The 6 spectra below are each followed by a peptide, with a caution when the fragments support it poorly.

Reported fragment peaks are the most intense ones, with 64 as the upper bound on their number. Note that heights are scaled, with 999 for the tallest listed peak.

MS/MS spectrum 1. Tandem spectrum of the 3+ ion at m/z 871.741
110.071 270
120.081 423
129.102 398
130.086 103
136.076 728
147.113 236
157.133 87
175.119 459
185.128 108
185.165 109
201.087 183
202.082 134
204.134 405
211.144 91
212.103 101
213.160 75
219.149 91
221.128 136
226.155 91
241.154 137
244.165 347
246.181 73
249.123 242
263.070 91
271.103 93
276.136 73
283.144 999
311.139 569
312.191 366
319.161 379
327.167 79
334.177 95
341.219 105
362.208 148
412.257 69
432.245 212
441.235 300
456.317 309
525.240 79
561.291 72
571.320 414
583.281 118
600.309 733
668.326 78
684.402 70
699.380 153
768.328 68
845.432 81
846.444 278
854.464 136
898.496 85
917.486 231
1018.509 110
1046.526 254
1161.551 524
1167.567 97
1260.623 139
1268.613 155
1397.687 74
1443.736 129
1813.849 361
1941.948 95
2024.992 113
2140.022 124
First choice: YFVDM[+15.9949]KPTW[+31.9898]HVDEAFVPNVDR
Confidence: very likely, 85%
Modifications: oxidation on M5 and dioxidation on W9; Theoretical neutral mass: 2612.2006 Da; Cleavages seen: 13 of 20; Precursor neutral mass: 2612.201 Da
Fragment annotation: 283.144 = a2 | 600.309 = y5 | 136.076 = imm(Y) | 311.139 = b2 | 1161.551 = y10 | 175.119 = y1 | 120.081 = imm(F) | 1813.849 = y15 | 846.444 = y7 | 110.071 = imm(H) | 1046.526 = y9 | 917.486 = y8 | 201.087 = internal EA | 699.380 = y6 | 1260.623 = y11 | 2140.022 = y18-CH4SO | 583.281 = y5-NH3 | 2024.992 = y17-CH4SO | 212.103 = internal PN | 1941.948 = y16 | 226.155 = internal KP | 263.070 = internal DM[+15.9949] | 525.240 = b4 | 1397.687 = y12 | 276.136 = internal M[+15.9949]K | 768.328 = internal PTW[+31.9898]HVD

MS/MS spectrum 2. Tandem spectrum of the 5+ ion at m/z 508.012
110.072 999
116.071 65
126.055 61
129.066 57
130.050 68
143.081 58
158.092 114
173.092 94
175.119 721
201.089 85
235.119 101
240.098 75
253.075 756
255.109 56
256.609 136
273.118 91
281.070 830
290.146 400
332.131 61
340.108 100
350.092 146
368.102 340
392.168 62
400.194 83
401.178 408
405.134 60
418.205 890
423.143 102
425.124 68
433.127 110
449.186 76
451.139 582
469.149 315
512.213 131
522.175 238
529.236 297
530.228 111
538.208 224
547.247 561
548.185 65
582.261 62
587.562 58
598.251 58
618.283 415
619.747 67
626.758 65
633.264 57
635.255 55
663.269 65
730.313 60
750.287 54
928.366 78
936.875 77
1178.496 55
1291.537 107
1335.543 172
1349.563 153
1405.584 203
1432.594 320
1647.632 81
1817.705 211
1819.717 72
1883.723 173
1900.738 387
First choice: C[+39.9949]HSTPPPHDADSSHHNGTAEQDR
Confidence: likely, 75%
Precursor neutral mass: 2535.024 Da
Fragment annotation: 110.072 = imm(H) | 418.205 = y3 | 281.070 = b2 | 253.075 = a2 | 175.119 = y1 | 451.139 = b4-H2O | 547.247 = y4 | 618.283 = y5 | 401.178 = y3-NH3 | 290.146 = y2 | 1900.738 = b18-H2O | 368.102 = b3 | 469.149 = b4 | 529.236 = y4-H2O | 1817.705 = b17 | 350.092 = b3-H2O | 158.092 = y1-NH3 | 235.119 = internal PH | 340.108 = a3 | 173.092 = internal TA | 273.118 = y2-NH3 | 201.089 = y3-NH3^2 | 400.194 = y3-H2O | 449.186 = b8^2 | 332.131 = b6^2 | 587.562 = b16^3 | 633.264 = internal PPHDAD

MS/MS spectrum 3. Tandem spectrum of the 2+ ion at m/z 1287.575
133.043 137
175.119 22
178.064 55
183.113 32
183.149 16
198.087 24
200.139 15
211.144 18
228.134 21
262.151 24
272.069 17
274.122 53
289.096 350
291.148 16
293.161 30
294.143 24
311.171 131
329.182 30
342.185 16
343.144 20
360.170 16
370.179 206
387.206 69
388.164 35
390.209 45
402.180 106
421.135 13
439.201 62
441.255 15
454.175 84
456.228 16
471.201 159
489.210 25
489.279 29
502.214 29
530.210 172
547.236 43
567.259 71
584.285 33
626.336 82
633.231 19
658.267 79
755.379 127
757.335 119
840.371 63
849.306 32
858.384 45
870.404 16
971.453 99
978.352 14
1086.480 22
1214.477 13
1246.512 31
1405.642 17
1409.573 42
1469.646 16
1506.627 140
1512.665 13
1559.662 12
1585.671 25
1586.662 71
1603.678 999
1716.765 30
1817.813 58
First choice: C[+57.0215]ILC[+57.0215]Q[-17.0265]VTLPPYC[+57.0215]DTDEHVQSR
Confidence: likely, 75%
Precursor neutral mass: 2573.135 Da
Fragment annotation: 1506.627 = y12 | 133.043 = a1 | 755.379 = y6 | 757.335 = b6 | 626.336 = y5 | 658.267 = b5 | 1586.662 = b13-NH3 | 387.206 = b3 | 840.371 = b7-H2O | 1817.813 = y15 | 274.122 = b2 | 858.384 = b7 | 390.209 = y3 | 547.236 = b4 | 1409.573 = y11 | 1246.512 = y10 | 1716.765 = y14 | 489.279 = y4 | 1585.671 = b13-H2O | 262.151 = y2 | 1086.480 = y9 | 175.119 = y1 | 228.134 = internal VQ | 633.231 = internal PPYC[+57.0215]D | 211.144 = internal LP | 272.069 = internal C[+57.0215]Q[-17.0265] | 183.149 = internal LP-CO | 870.404 = y7 | 200.139 = internal VQ-CO

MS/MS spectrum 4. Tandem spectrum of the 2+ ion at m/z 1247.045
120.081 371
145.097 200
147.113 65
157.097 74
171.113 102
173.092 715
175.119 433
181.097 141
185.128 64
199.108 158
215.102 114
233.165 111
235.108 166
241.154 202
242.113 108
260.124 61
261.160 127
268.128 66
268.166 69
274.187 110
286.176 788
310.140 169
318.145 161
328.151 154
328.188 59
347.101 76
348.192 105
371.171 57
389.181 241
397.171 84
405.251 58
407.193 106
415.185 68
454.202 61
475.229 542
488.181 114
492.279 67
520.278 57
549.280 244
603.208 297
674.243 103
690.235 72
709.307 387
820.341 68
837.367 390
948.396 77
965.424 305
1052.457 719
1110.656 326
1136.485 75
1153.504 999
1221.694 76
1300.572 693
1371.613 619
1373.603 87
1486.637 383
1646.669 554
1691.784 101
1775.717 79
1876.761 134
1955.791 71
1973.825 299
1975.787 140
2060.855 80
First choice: TAIFSPTEC[+57.0215]DAFTSQQC[+57.0215]GW[+31.9898]VR
Confidence: very likely, 90%
Modifications: carbamidomethylation on C9, carbamidomethylation on C17 and dioxidation on W19; Theoretical neutral mass: 2492.0737 Da; Cleavages seen: 18 of 20; Precursor neutral mass: 2492.075 Da
Fragment annotation: 1153.504 = y9 | 286.176 = b3 | 1052.457 = y8 | 173.092 = b2 | 1300.572 = y10 | 1371.613 = y11 | 1646.669 = y13 | 475.229 = y3-NH3 | 175.119 = y1 | 837.367 = y6 | 709.307 = y5 | 1486.637 = y12 | 120.081 = imm(F) | 965.424 = y7 | 1973.825 = y16 | 603.208 = internal PTEC[+57.0215]D | 549.280 = y4 | 145.097 = a2 | 310.140 = internal PTE-H2O | 235.108 = internal FS | 318.145 = internal W[+31.9898]V | 199.108 = internal PT | 328.151 = internal PTE | 181.097 = internal PT-H2O | 1876.761 = y15 | 261.160 = internal IF | 488.181 = internal PTEC[+57.0215] | 233.165 = internal IF-CO | 274.187 = y2 | 407.193 = internal AFTS | 348.192 = internal IFS | 674.243 = internal PTEC[+57.0215]DA | 171.113 = internal PT-CO | 2060.855 = y17 | 1775.717 = y14 | 948.396 = y7-NH3 | 347.101 = internal C[+57.0215]DA | 1136.485 = y9-NH3 | 1955.791 = y16-H2O | 268.166 = b3-H2O | 820.341 = y6-NH3 | 415.185 = internal SPTE | 492.279 = a5 | 185.128 = internal AI | 520.278 = b5

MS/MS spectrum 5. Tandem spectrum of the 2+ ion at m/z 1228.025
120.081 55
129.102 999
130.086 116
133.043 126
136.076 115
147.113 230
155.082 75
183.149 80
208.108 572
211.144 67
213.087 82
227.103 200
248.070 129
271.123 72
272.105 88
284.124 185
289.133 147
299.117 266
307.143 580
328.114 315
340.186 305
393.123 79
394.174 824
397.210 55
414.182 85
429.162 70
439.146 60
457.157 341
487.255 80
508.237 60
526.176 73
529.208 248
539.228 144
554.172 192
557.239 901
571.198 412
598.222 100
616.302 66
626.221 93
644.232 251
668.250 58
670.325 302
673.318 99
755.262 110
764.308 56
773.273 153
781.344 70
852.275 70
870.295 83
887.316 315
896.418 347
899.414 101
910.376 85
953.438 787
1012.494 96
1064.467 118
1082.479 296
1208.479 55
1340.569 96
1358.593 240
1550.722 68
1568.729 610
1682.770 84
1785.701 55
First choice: [+27.9949]-C[+57.0215]KPDDENPLEFEGPEIYSC[+57.0215]K
Confidence: likely, 70%
Precursor neutral mass: 2454.035 Da
Fragment annotation: 129.102 = y1-H2O | 557.239 = y4 | 394.174 = y3 | 953.438 = y8 | 1568.729 = y13 | 307.143 = y2 | 571.198 = internal PDDEN | 896.418 = y7 | 457.157 = internal PDDE | 328.114 = internal PDD | 887.316 = b7 | 340.186 = internal PLE | 670.325 = y5 | 1082.479 = y9 | 299.117 = b2-H2O | 644.232 = b5 | 529.208 = b4 | 1358.593 = y11 | 147.113 = y1 | 227.103 = internal PE | 284.124 = internal EGP | 773.273 = b6 | 289.133 = a2 | 539.228 = y4-H2O | 248.070 = internal SC[+57.0215] | 133.043 = imm(C(cam)) | 1064.467 = y9-H2O | 130.086 = y1-NH3 | 136.076 = imm(Y) | 755.262 = b6-H2O | 673.318 = internal PLEFEG | 626.221 = b5-H2O | 414.182 = b3 | 1682.770 = y14 | 870.295 = b7-NH3 | 213.087 = internal PD | 487.255 = internal PLEF | 183.149 = internal PL-CO | 155.082 = internal GP | 1550.722 = y13-H2O | 211.144 = internal PL | 668.250 = internal PDDENP | 1208.479 = b10-H2O | 397.210 = internal GPEI | 120.081 = imm(F)

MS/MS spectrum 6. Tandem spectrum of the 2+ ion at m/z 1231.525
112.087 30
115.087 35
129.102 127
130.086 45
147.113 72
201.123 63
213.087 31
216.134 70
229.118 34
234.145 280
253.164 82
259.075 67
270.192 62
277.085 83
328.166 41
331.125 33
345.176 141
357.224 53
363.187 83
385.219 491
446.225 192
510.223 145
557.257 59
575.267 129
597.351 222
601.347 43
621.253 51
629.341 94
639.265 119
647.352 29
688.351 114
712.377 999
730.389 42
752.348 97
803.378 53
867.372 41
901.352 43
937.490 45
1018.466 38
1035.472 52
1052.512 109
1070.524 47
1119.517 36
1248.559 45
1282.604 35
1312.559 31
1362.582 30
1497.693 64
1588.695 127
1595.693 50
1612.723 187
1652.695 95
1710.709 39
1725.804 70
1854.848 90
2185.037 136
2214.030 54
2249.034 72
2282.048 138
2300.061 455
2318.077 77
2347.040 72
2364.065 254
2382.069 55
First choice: DIRPFT[+79.9663]PQDETSQDIEM[+15.9949]ESK
Confidence: very likely, 95%
Modifications: phosphorylation on T6 and oxidation on M17; Theoretical neutral mass: 2461.0356 Da; Cleavages seen: 13 of 19; Precursor neutral mass: 2461.035 Da
Fragment annotation: 712.377 = b6-H3PO4 | 385.219 = b3 | 234.145 = y2 | 446.225 = y4-CH4SO | 1612.723 = b14-H3PO4 | 510.223 = y4 | 345.176 = y3-H2O | 575.267 = y5-CH4SO | 129.102 = y1-H2O | 1588.695 = y14-CH4SO | 639.265 = y5 | 688.351 = y6-CH4SO | 1052.512 = b9-H3PO4 | 752.348 = y6 | 1652.695 = y14 | 629.341 = b5 | 1854.848 = b16-H3PO4 | 277.085 = internal EM[+15.9949] | 363.187 = y3 | 147.113 = y1 | 2249.034 = y19-H3PO4 | 216.134 = y2-H2O | 1725.804 = b15-H3PO4 | 259.075 = internal EM[+15.9949]-H2O | 1497.693 = b13-H3PO4 | 201.123 = a2 | 270.192 = internal IR | 803.378 = y7-CH4SO | 357.224 = a3 | 1035.472 = b8 | 621.253 = y5-H2O | 1248.559 = y11-CH4SO | 937.490 = b8-H3PO4 | 130.086 = y1-NH3 | 601.347 = a5 | 867.372 = y7 | 1710.709 = b14 | 1018.466 = y9-CH4SO | 1119.517 = y10-CH4SO | 1282.604 = b11-H3PO4 | 229.118 = b2 | 331.125 = internal SQD | 1312.559 = y11 | 112.087 = imm(R-NH3) | 1362.582 = b11-H2O

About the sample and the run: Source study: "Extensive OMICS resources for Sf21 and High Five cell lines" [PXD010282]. Species listed for the study: Spodoptera frugiperda and Trichoplusia ni. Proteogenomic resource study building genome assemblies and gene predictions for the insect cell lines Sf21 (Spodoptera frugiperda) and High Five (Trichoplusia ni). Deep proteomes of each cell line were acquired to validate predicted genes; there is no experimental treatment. The sample was digested using trypsin. Multiply charged fragments may be listed at their singly charged m/z, since the data were charge-deconvoluted.